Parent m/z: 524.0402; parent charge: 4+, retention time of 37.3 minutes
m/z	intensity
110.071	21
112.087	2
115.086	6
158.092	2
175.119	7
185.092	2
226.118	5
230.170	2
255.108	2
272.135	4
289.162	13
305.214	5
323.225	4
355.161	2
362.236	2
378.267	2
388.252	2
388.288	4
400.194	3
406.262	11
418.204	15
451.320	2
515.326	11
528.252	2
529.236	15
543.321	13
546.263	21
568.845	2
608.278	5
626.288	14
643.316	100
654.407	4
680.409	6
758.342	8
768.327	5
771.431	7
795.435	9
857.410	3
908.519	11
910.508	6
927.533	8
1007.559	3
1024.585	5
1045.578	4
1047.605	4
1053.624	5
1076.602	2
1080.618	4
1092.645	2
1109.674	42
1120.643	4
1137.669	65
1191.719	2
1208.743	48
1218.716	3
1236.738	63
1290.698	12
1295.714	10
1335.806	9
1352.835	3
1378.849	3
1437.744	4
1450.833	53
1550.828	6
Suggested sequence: [+304.2071]-THLDRPLVVDPQENR (99%)
Formula: C84[13C]7H150N26[15N]2O28 | Error: -1.6 ppm | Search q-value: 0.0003 | Source protein: Voltage-dependent P/Q-type calcium channel subunit alpha-1A (Cacna1a, P54282) | Position in protein: 818-832 | Organism: Rattus norvegicus
Ion assignments: 110.071 immonium H, 112.087 immonium R-NH3, 158.092 y1-NH3, 175.119 y1, 226.118 internal-PQ, 272.135 y2-NH3, 289.162 y2, 305.214 whole tag, 355.161 internal-PQE, 378.267 a1, 400.194 y3-H2O, 406.262 b1, 418.204 y3, 515.326 a2, 528.252 y4-H2O, 529.236 y4-NH3, 543.321 b2, 546.263 y4, 626.288 y5-NH3, 643.316 y5, 758.342 y6, 771.431 b4, 857.410 y7, 910.508 b5-NH3, 927.533 b5, 1007.559 b6-NH3, 1024.585 b6, 1109.674 a7, 1120.643 b7-NH3, 1137.669 b7, 1208.743 a8, 1218.716 b8-H2O, 1236.738 b8, 1335.806 b9, 1437.744 y12, 1450.833 b10, 1550.828 y13

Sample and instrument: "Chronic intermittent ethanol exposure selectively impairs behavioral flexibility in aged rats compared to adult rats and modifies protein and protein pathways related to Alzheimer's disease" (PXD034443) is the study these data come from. Organism(s): Rattus norvegicus. The sample: material: hippocampus; time: young adult (8 weeks old at start); tmt mix: ethanol gavage and water gavage rats; fraction: 20. Cleavage enzyme: trypsin. The experiment used Q Exactive HF as its mass spectrometer.